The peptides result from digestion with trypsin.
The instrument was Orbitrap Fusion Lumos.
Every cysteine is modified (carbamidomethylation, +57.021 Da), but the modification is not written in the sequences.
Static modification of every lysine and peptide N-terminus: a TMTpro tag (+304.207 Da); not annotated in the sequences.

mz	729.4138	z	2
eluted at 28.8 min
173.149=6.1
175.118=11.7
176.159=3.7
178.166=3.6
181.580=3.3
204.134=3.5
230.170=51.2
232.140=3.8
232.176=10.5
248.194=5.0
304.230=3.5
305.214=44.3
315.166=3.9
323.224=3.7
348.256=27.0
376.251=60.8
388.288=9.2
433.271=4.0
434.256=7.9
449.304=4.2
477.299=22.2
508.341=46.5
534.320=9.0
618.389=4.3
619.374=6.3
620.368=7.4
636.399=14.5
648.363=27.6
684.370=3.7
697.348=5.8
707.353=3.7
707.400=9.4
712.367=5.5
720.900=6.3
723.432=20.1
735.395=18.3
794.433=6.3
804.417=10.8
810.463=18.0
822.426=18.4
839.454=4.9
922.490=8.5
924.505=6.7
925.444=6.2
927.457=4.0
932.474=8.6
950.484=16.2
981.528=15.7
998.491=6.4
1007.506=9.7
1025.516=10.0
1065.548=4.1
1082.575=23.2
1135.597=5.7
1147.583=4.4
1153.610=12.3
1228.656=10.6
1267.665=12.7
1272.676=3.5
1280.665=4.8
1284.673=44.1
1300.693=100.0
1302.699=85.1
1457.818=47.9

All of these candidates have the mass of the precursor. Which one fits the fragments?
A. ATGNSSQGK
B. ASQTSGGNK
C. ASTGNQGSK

Answer: A

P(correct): 99%
Annotation: 305.21 -> tag ion, 348.26 -> a1, 376.25 -> b1, 449.30 -> a2, 477.30 -> b2, 508.34 -> y2, 534.32 -> b3, 618.39 -> y3-H2O, 619.37 -> y3-NH3, 620.37 -> a4, 636.40 -> y3, 648.36 -> b4, 707.40 -> a5, 720.90 -> p-NH3^2, 723.43 -> y4, 735.40 -> b5, 794.43 -> a6, 804.42 -> b6-H2O, 810.46 -> y5, 822.43 -> b6, 922.49 -> a7, 924.51 -> y6, 932.47 -> b7-H2O, 950.48 -> b7, 981.53 -> y7, 1007.51 -> b8, 1065.55 -> y8-NH3, 1082.58 -> y8, 1457.82 -> p